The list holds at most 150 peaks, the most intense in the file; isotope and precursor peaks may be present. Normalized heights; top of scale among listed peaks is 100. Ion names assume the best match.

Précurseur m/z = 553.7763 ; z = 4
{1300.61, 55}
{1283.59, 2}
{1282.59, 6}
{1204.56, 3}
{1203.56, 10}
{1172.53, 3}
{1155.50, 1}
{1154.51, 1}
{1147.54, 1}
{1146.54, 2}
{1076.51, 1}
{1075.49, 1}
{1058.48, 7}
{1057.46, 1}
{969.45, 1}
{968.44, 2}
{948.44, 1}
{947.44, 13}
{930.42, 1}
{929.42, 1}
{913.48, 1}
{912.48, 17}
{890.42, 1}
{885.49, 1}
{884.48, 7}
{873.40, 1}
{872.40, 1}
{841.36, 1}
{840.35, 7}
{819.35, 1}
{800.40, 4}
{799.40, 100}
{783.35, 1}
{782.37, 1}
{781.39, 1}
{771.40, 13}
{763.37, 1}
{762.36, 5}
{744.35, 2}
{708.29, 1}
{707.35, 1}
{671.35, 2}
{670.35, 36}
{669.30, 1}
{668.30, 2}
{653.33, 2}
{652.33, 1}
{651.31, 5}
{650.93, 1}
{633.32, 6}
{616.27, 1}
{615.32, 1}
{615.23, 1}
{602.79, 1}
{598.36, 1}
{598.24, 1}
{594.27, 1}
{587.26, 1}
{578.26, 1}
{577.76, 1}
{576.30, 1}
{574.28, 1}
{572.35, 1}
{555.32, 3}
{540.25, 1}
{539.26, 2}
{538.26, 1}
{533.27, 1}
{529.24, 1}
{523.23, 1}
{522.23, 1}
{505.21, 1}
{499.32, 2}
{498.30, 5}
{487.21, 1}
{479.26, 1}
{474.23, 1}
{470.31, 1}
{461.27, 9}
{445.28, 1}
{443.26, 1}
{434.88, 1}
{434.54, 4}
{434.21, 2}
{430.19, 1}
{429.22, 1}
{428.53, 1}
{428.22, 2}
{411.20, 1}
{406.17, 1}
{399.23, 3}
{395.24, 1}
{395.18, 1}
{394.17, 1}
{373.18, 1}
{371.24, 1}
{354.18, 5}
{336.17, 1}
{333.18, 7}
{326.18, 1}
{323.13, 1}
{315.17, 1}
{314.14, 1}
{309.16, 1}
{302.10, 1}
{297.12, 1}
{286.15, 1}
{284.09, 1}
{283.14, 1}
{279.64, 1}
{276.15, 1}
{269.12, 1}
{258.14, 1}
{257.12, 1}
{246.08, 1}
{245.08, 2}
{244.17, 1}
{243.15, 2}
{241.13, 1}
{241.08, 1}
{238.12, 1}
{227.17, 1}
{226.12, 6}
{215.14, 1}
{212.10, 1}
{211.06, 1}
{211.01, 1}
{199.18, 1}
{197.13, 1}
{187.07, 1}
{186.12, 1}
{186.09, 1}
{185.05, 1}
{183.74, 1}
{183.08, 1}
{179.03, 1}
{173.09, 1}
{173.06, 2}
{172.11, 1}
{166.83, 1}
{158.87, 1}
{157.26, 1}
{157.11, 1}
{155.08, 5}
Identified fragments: 173.06 is internal-GD | 186.09 is internal-QG | 186.12 is internal-KG | 187.07 is internal-EG | 226.12 is internal-PGA | 245.08 is internal-DE | 246.08 is internal-DE M+1 | 257.12 is internal-GAQ | 258.14 is y2-H2O | 269.12 is b2-NH3 | 276.15 is y2 | 284.09 is internal-GDE-H2O | 286.15 is b2 | 302.10 is internal-GDE | 314.14 is internal-QGQ | 315.17 is y3-H2O | 333.18 is y3 | 354.18 is internal-PGAQ | 371.24 is a3 | 373.18 is y7-NH3++ | 399.23 is b3 | 411.20 is internal-PGAQG | 434.21 is y13+++ | 443.26 is y4-H2O | 461.27 is y4 | 470.31 is a4 | 474.23 is y9++ | 498.30 is b4 | 529.24 is y10-H2O++ | 538.26 is y10++ | 539.26 is internal-PGAQGQ | 576.30 is y5 | 615.32 is y6-H2O | 633.32 is y6 | 652.33 is b6-H2O | 653.33 is b6-NH3 | 670.35 is b6 | 671.35 is b6 M+1 | 707.35 is y14++ | 744.35 is y7-H2O | 762.36 is y7 | 763.37 is y7 M+1 | 771.40 is a7 | 781.39 is b7-H2O | 782.37 is b7-NH3 | 799.40 is b7 | 800.40 is b7 M+1 | 873.40 is y8-NH3 | 884.48 is a8 | 885.49 is a8 M+1 | 890.42 is y8 | 912.48 is b8 | 913.48 is b8 M+1 | 929.42 is y9-H2O | 930.42 is y9-NH3 | 947.44 is y9 | 948.44 is y9 M+1 | 1058.48 is y10-NH3 | 1075.49 is y10 | 1146.54 is y11 | 1147.54 is y11 M+1 | 1203.56 is y12 | 1282.59 is y13-H2O | 1283.59 is y13-H2O M+1 | 1300.61 is y13
Proposed sequence: RELVGDEIPGAQGQEGDKGEK
Confidence: confident
Competing matches: none
Mods: none; Chemical formula: C91H150N28O36; Precursor error: -0.3 ppm; Bonds covered: 17 of 20; Taxon: Sordaria macrospora; Measured neutral mass: 2211.076 Da

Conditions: The sample was taken from Sordaria macrospora. The sample: strain: R19027 (wild type); genotype: wild type; genome: PRJNA391581; material: mycelium; time: 7 days; medium: BMM liquid medium; method: trypsin digestion, pH 8. Enzyme: trypsin.